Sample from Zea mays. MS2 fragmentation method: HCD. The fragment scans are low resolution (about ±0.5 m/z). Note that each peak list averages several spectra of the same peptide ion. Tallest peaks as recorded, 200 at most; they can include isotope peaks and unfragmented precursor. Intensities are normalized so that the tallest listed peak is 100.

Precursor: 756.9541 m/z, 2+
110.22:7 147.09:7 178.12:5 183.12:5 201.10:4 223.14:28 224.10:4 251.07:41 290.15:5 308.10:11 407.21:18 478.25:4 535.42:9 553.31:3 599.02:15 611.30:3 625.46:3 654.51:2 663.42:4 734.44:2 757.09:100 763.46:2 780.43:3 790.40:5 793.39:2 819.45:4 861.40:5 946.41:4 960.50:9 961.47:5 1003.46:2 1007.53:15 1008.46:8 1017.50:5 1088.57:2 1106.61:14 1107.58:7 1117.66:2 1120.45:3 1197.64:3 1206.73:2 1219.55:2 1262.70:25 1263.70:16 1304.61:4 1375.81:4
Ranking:
#1 HIGVVGLGGLGHVAVK - 0.99
Elemental formula: C69H117N21O17
Monoisotopic mass: 1511.8936 Da
Intensity explained: 61%
Bonds covered: 10 of 15
Residues the ladder does not order: G6-G8, L10-G11, H12-V13, A14-V15
Labelled peaks:
147.09: y1
553.31: y5
780.43: y8
1007.53: y11
1106.61: y12
1262.70: y14
1375.81: y15
251.07: b2
308.10: b3
407.21: b4
790.40: b9
960.50: b11
599.02: b13++
763.46: y8-NH3
819.45: y9-H2O
1088.57: y12-H2O
290.15: b3-H2O
625.46: b14-H2O++
223.14: a2
478.25: a5
535.42: a6 or y5-H2O
961.47: b11 iso1
1008.46: y11 iso1
1107.58: y12 iso1
1263.70: y14 iso1